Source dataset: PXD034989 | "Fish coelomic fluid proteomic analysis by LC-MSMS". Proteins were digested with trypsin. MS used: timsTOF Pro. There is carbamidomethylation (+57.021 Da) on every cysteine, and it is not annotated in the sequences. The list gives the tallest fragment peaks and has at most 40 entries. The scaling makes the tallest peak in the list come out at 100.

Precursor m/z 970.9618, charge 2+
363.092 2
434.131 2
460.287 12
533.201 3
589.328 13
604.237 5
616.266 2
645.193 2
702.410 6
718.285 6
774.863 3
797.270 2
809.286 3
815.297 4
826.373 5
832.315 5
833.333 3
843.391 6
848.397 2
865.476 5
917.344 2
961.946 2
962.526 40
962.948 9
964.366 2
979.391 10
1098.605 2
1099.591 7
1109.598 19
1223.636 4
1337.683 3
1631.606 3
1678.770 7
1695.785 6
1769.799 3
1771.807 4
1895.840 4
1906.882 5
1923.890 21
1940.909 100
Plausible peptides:
1) VASCDANNFPYLELTAR (0.99)
Mods: only the fixed ones
Calculated mass: 1939.9098 Da
Mass error: -0.4 ppm
Bonds covered: 9 of 16
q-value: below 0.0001
Neutral mass: 1939.909 Da
Ion assignments:
460.287 → y4
589.328 → y5 +E
702.410 → y6 +L
865.476 → y7 +Y
962.526 → y8 +P
1109.598 → y9 +F
1223.636 → y10 +N
1337.683 → y11 +N
533.201 → b5
604.237 → b6 +A
718.285 → b7 +N
832.315 → b8 +N
979.391 → b9 +F
815.297 → b8-17
961.946 → precursor-18(2+)
1940.909 → precursor
434.131 → int(ASCD)